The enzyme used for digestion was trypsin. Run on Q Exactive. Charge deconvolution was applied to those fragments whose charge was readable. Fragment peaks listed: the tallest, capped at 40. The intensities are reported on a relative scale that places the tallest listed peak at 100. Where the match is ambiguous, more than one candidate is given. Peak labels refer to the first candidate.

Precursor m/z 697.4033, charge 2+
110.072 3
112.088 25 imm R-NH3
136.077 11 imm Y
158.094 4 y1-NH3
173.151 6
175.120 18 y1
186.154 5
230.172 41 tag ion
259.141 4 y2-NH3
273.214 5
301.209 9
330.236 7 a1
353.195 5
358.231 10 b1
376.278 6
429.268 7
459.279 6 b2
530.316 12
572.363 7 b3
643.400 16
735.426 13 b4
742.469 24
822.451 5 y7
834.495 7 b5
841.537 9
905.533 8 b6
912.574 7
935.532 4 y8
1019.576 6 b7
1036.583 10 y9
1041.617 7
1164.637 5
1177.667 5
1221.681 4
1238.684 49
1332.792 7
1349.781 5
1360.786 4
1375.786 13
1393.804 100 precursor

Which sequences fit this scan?
[TMT6plex]-QTLYVANVTR (high, 99%)

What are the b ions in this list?
b1, b2, b3, b4, b5, b6 and b7.